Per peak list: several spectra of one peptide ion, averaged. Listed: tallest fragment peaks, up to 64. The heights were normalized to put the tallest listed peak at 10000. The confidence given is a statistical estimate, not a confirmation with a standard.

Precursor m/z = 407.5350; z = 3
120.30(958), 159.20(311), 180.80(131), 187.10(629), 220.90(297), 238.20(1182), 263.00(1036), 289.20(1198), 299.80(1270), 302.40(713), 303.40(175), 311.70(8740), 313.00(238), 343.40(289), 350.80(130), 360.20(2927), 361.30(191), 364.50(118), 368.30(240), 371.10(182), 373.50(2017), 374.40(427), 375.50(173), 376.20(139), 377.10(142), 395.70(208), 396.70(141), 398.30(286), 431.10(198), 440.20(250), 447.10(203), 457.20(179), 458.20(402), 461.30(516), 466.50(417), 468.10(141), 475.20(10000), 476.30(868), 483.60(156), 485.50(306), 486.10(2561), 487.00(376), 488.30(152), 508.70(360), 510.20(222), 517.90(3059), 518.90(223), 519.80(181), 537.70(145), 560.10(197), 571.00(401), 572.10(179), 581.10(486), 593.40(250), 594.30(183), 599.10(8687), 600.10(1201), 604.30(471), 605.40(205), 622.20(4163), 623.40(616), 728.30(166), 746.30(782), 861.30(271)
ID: DAIDALFDANR 0.99
PTMs: none; Chemical formula: C52H81N15O19; Theoretical neutral mass: 1219.5833 Da; Matched intensity: 81%; Cleavages seen: 7 of 10; Source protein: Fatty acid oxidation complex subunit alpha (fadB, P21177); Protein positions: 570-580; Residues the ladder does not order: D1-A2, D4-A5, N10-R11
Peak assignments: {"y2": 289.20, "y3": 360.20, "y4": 475.20, "y4^2+": 238.20, "y5": 622.20, "y5^2+": 311.70, "y6^2+": 368.30, "y8^2+": 461.30, "y9^2+": 517.90, "b2": 187.10, "b5": 486.10, "b6": 599.10, "b7": 746.30, "b7^2+": 373.50, "b8": 861.30, "b6^2+ or b3": 299.80, "Imm-F": 120.30, "y3 13C": 361.30, "y4 13C": 476.30, "b5 13C": 487.00, "b6 13C": 600.10}

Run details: The material is from Escherichia coli. Fragmentation used: CID. The fragment scans are low resolution (about ±0.5 m/z).